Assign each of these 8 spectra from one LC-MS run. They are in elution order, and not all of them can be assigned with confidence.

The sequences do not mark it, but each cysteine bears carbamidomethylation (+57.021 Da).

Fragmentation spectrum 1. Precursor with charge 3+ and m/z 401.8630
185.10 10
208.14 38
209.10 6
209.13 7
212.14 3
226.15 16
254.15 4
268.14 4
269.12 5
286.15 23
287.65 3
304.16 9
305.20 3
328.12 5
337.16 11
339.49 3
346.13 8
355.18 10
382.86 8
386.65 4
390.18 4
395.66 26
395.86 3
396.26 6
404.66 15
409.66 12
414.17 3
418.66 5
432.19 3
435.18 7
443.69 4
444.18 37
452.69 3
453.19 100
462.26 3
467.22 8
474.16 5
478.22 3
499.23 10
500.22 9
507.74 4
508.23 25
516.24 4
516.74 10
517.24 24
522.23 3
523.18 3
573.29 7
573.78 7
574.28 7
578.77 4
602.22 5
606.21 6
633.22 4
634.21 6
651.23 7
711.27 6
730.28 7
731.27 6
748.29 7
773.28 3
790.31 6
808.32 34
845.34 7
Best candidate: no peptide assigned

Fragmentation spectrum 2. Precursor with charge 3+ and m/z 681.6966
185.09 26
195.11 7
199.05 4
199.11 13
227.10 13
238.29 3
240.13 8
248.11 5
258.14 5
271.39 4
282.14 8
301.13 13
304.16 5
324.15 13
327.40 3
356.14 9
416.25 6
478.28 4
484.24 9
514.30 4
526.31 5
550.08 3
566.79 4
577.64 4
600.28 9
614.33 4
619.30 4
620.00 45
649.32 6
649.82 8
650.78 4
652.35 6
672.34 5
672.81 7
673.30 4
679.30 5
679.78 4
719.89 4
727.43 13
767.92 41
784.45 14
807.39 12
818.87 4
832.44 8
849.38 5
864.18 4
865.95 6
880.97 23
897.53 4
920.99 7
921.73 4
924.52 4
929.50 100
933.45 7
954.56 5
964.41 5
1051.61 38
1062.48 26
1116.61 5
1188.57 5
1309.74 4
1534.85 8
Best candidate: SPPPEPEEKPGLGPMVRPK at M+1 [99%]
Residues the ladder does not order: P4-E5, P6-K9, P14-K19
Peaks accounted for:
185.09 26 b2
195.11 7 internal PP
199.05 4 ?
199.11 13 internal PE-CO
227.10 13 internal PE
238.29 3 ?
240.13 8 internal EK-H2O
248.11 5 ?
258.14 5 internal EK
271.39 4 ?
282.14 8 b3
301.13 13 ?
304.16 5 ?
324.15 13 internal PPE
327.40 3 ?
356.14 9 internal EPE
416.25 6 ?
478.28 4 ?
484.24 9 internal PEEK
514.30 4 ?
526.31 5 y10^2
550.08 3 ?
566.79 4 ?
577.64 4 ?
600.28 9 ?
614.33 4 ?
619.30 4 ?
620.00 45 y17^3
649.32 6 b13-H2O^2
649.82 8 b13-H2O^2 isotope
650.78 4 ?
652.35 6 y18^3
672.34 5 ?
672.81 7 ?
673.30 4 ?
679.30 5 ?
679.78 4 ?
719.89 4 ?
727.43 13 y6
767.92 41 y14^2
784.45 14 y7
807.39 12 ?
818.87 4 ?
832.44 8 ?
849.38 5 ?
864.18 4 ?
865.95 6 ?
880.97 23 y16^2
897.53 4 y8
920.99 7 y17-NH3^2
921.73 4 ?
924.52 4 ?
929.50 100 y17^2
933.45 7 ?
954.56 5 y9
964.41 5 ?
1051.61 38 y10
1062.48 26 ?
1116.61 5 ?
1188.57 5 ?
1309.74 4 ?
1534.85 8 ?

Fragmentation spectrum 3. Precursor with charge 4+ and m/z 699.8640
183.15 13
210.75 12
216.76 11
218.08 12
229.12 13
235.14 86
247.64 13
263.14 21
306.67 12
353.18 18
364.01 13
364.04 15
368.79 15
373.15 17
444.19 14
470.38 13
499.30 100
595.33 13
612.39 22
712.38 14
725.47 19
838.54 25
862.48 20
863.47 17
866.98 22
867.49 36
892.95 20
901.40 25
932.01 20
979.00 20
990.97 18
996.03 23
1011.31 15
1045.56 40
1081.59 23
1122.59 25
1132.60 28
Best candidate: YVGEWAVEEPIVYKGMEGDKGLVVK at M+1 [90%]
Residues the ladder does not order: Y1-V2, G3-A6, P10-V12, Y13-K14, G15-E17, G18-K25
Peaks accounted for:
183.15 13 ?
210.75 12 ?
216.76 11 ?
218.08 12 ?
229.12 13 ?
235.14 86 a2
247.64 13 ?
263.14 21 b2
306.67 12 ?
353.18 18 ?
364.01 13 ?
364.04 15 ?
368.79 15 ?
373.15 17 internal GEW
444.19 14 internal GEWA
470.38 13 ?
499.30 100 ?
595.33 13 ?
612.39 22 ?
712.38 14 y13^2
725.47 19 ?
838.54 25 ?
862.48 20 ?
863.47 17 ?
866.98 22 y16^2
867.49 36 y16^2 isotope
892.95 20 ?
901.40 25 ?
932.01 20 ?
979.00 20 ?
990.97 18 b17^2
996.03 23 y18^2
1011.31 15 ?
1045.56 40 y19^2
1081.59 23 ?
1122.59 25 ?
1132.60 28 y11

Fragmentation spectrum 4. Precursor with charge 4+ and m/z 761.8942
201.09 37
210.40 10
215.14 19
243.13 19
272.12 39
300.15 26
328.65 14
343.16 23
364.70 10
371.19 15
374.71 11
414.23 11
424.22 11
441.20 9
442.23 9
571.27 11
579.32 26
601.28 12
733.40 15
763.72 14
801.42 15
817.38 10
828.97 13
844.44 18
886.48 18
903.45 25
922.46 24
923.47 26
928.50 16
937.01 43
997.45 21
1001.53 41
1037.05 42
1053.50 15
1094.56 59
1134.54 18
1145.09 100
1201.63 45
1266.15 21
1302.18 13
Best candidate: VAEAAAELTDAETDESRLSAELNAGILKR at M+1 [90%]
Residues the ladder does not order: V1-E3, E15-R29
Peaks accounted for:
201.09 37 internal AE
210.40 10 ?
215.14 19 internal LT
243.13 19 internal EL
272.12 39 internal AEA
300.15 26 b3
328.65 14 ?
343.16 23 internal AEAA
364.70 10 ?
371.19 15 b4
374.71 11 ?
414.23 11 a5
424.22 11 b5-H2O
441.20 9 ?
442.23 9 b5
571.27 11 ?
579.32 26 ?
601.28 12 ?
733.40 15 ?
763.72 14 y21^3
801.42 15 y22^3
817.38 10 ?
828.97 13 y15^2
844.44 18 y23^3
886.48 18 y16^2
903.45 25 ?
922.46 24 ?
923.47 26 ?
928.50 16 y17-NH3^2
937.01 43 y17^2
997.45 21 ?
1001.53 41 y18^2
1037.05 42 y19^2
1053.50 15 ?
1094.56 59 y20^2
1134.54 18 ?
1145.09 100 y21^2
1201.63 45 y22^2
1266.15 21 y23^2
1302.18 13 ?

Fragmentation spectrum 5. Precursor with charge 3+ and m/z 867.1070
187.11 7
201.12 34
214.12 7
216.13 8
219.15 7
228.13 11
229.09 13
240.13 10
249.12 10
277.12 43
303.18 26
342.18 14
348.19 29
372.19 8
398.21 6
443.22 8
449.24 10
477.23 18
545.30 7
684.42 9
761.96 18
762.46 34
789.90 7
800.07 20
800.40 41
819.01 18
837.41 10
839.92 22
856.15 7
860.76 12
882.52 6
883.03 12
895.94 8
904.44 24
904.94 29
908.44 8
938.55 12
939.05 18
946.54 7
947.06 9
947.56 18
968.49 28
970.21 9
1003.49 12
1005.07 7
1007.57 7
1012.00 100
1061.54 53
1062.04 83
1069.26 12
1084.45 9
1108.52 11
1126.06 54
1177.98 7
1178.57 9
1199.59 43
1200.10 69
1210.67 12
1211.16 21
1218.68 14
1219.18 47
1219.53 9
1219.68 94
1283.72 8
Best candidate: SLFEVSKETARLEAEAYELEQR at M+1 [99%]
Residues the ladder does not order: S1-L2, T9-E13, A14-E15, Y17-E18, L19-E20, Q21-R22
Peaks accounted for:
187.11 7 ?
201.12 34 b2
214.12 7 ?
216.13 8 ?
219.15 7 ?
228.13 11 ?
229.09 13 ?
240.13 10 ?
249.12 10 ?
277.12 43 ?
303.18 26 y2
342.18 14 ?
348.19 29 b3
372.19 8 ?
398.21 6 ?
443.22 8 ?
449.24 10 a4
477.23 18 b4
545.30 7 y4
684.42 9 ?
761.96 18 ?
762.46 34 ?
789.90 7 ?
800.07 20 y20^3
800.40 41 y20^3 isotope
819.01 18 ?
837.41 10 y6
839.92 22 y14^2
856.15 7 ?
860.76 12 prec-H2O^3
882.52 6 ?
883.03 12 ?
895.94 8 ?
904.44 24 y15^2
904.94 29 y15^2 isotope
908.44 8 y7
938.55 12 ?
939.05 18 ?
946.54 7 ?
947.06 9 ?
947.56 18 ?
968.49 28 y16^2
970.21 9 ?
1003.49 12 ?
1005.07 7 ?
1007.57 7 ?
1012.00 100 y17^2
1061.54 53 y18^2
1062.04 83 y18^2 isotope
1069.26 12 ?
1084.45 9 ?
1108.52 11 y9
1126.06 54 y19^2
1177.98 7 ?
1178.57 9 ?
1199.59 43 y20^2
1200.10 69 y20^2 isotope
1210.67 12 ?
1211.16 21 ?
1218.68 14 ?
1219.18 47 ?
1219.53 9 ?
1219.68 94 ?
1283.72 8 ?

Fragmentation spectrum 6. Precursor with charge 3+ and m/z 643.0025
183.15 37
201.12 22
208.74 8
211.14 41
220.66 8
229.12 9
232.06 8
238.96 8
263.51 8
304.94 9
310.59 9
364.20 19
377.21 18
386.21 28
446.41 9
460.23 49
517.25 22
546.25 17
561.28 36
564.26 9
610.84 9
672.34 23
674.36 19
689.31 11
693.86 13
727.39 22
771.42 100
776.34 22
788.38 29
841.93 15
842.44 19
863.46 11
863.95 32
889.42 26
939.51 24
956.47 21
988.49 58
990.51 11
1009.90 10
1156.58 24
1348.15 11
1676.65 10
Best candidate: SIPLEPDLVPAPLTPGMR plus an aluminium ion in place of three protons (+23.958 Da), site not determined [90%]
Peaks accounted for:
183.15 37 internal IP-CO
201.12 22 b2
208.74 8 ?
211.14 41 internal IP
220.66 8 ?
229.12 9 internal DL
232.06 8 ?
238.96 8 ?
263.51 8 ?
304.94 9 ?
310.59 9 ?
364.20 19 ?
377.21 18 y7-H2O^2
386.21 28 y7^2
446.41 9 ?
460.23 49 y4
517.25 22 ?
546.25 17 b5-H2O
561.28 36 y5
564.26 9 b5
610.84 9 ?
672.34 23 ?
674.36 19 y6
689.31 11 internal PLE[+23.9581]PDL
693.86 13 ?
727.39 22 ?
771.42 100 y7
776.34 22 b7
788.38 29 ?
841.93 15 ?
842.44 19 ?
863.46 11 ?
863.95 32 ?
889.42 26 b8
939.51 24 y9
956.47 21 ?
988.49 58 b9
990.51 11 ?
1009.90 10 ?
1156.58 24 b11
1348.15 11 ?
1676.65 10 ?

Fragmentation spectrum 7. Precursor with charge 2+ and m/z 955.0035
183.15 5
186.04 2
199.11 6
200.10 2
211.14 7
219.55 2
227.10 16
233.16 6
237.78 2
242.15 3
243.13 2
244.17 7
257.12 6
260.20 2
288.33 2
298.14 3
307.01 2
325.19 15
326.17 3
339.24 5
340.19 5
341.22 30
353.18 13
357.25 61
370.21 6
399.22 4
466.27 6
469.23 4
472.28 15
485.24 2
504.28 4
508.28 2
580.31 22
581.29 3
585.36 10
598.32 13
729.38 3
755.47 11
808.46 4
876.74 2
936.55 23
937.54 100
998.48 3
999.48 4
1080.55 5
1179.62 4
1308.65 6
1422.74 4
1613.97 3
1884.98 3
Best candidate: LFPEIEVNYWLYPPK at M+1 [80%]
Peaks accounted for:
183.15 5 ?
186.04 2 ?
199.11 6 ?
200.10 2 ?
211.14 7 ?
219.55 2 ?
227.10 16 ?
233.16 6 a2
237.78 2 ?
242.15 3 ?
243.13 2 ?
244.17 7 y2
257.12 6 ?
260.20 2 ?
288.33 2 ?
298.14 3 ?
307.01 2 ?
325.19 15 ?
326.17 3 ?
339.24 5 ?
340.19 5 ?
341.22 30 y3
353.18 13 ?
357.25 61 ?
370.21 6 ?
399.22 4 ?
466.27 6 ?
469.23 4 ?
472.28 15 ?
485.24 2 ?
504.28 4 y4
508.28 2 ?
580.31 22 ?
581.29 3 ?
585.36 10 ?
598.32 13 ?
729.38 3 b6
755.47 11 ?
808.46 4 ?
876.74 2 ?
936.55 23 ?
937.54 100 ?
998.48 3 ?
999.48 4 ?
1080.55 5 y8
1179.62 4 y9
1308.65 6 y10
1422.74 4 ?
1613.97 3 ?
1884.98 3 ?

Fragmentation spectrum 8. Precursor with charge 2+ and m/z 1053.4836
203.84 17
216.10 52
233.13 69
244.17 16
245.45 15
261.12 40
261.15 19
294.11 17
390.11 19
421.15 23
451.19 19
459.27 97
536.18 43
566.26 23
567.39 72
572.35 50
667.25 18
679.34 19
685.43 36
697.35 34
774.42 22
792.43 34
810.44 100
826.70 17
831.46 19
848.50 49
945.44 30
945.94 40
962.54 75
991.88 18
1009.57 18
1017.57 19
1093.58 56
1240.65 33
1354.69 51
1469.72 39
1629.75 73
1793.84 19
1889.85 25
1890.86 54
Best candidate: SQPYCDNFMNYLLGNLR at M+1 [99%]
Residues the ladder does not order: S1-Q2, P3-Y4, G14-R17
Peaks accounted for:
203.84 17 ?
216.10 52 b2
233.13 69 internal PY-CO
244.17 16 ?
245.45 15 ?
261.12 40 internal PY
261.15 19 ?
294.11 17 ?
390.11 19 internal CDN
421.15 23 internal PYC
451.19 19 ?
459.27 97 y4
536.18 43 internal PYCD
566.26 23 ?
567.39 72 ?
572.35 50 y5
667.25 18 ?
679.34 19 ?
685.43 36 y6
697.35 34 ?
774.42 22 ?
792.43 34 ?
810.44 100 ?
826.70 17 ?
831.46 19 y7-NH3
848.50 49 y7
945.44 30 y15^2
945.94 40 y15^2 isotope
962.54 75 y8
991.88 18 ?
1009.57 18 ?
1017.57 19 ?
1093.58 56 y9
1240.65 33 y10
1354.69 51 y11
1469.72 39 y12
1629.75 73 y13
1793.84 19 ?
1889.85 25 y15
1890.86 54 y15 isotope

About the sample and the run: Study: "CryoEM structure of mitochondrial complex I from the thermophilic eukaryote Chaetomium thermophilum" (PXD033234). This one is from Thermochaetoides thermophila. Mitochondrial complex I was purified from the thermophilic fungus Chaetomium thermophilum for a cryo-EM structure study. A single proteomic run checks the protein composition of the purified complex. Sample conditions: material: purified mitochondrial complex I. Cleaved with trypsin. Run on Orbitrap Fusion Lumos, fragmented with HCD.